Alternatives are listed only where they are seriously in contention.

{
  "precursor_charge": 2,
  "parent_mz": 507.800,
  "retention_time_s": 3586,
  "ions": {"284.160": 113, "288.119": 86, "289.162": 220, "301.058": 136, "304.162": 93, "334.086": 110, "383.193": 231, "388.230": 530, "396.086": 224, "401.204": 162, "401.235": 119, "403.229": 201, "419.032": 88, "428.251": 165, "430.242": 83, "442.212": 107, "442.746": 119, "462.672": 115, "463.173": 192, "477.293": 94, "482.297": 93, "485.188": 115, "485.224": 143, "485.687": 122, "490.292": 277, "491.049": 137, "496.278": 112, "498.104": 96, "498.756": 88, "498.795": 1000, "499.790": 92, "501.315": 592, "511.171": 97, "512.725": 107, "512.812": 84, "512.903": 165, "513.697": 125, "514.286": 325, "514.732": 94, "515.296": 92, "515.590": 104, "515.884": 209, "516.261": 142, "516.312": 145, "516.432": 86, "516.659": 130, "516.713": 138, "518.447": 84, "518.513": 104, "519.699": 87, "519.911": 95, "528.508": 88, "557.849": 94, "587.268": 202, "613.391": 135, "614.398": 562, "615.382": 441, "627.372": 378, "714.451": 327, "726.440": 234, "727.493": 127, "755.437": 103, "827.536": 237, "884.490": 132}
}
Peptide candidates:
1. DATLLIVNR (prob. 0.99)
Modified residues: none | Monoisotopic mass: 1013.5869 Da | Matched intensity: 38% | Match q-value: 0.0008 | From protein: E3 ubiquitin-protein ligase BRE1B (RNF40, O75150) | Location: 88-96 | Measured neutral mass: 1013.585 Da | Residues the ladder does not order: D1-T3, N8-R9
Matched peaks: 498.795 [p-H2O++] | 501.315 [y4] | 614.398 [y5] | 388.230 [y3] | 627.372 [b6] | 514.286 [b5] | 726.440 [b7] | 383.193 [b4-H2O] | 289.162 [y2] | 401.204 [b4] | 496.278 [b5-H2O] | 288.119 [b3]
Another precursor seems to contribute: TSIVVLVER (2+, m/z 508.31): 304.162 [y2] | 403.229 [y3] | 516.312 [y4] | 613.391 [b6] | 615.382 [y5] | 714.451 [y6] | 827.536 [y7]

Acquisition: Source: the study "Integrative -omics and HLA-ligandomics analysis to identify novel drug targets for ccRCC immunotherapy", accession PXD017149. This sample is of Homo sapiens origin. Conditions of this sample: material: tumor tissue; clinical group: clear cell renal cell carcinoma; extract: HLA class I peptides (W6/32 immunoprecipitation). The spectra come from peptides that were not subjected to protease digestion. These are CID spectra acquired on LTQ Orbitrap.